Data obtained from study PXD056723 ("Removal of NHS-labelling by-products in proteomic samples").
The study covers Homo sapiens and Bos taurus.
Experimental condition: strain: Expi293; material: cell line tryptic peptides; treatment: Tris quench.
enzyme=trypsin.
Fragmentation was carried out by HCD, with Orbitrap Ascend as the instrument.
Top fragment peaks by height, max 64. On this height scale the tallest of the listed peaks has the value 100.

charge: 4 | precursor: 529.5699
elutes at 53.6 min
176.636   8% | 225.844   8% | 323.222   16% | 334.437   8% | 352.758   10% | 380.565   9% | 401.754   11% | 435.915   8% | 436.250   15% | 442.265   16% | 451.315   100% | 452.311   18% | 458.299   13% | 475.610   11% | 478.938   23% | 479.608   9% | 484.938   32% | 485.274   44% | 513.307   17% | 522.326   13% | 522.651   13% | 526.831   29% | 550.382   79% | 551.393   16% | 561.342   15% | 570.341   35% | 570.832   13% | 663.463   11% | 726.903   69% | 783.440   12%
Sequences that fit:
- (tmtpro)-RLIDLHSPSEIVK(tmtpro) - 99%
Precursor mass error: -9.6 ppm
Matched intensity: 67%
Measured neutral mass: 2114.250 Da
Peak annotations:
380.565,b7 3+
401.754,b4 2+
451.315,y1
458.299,b5 2+
484.938,b10 3+
485.274,b10 3+ iso1
526.831,b6 2+
550.382,y2
561.342,b7-H2O 2+
570.341,b7 2+
663.463,y3
726.903,b10 2+
783.440,b11 2+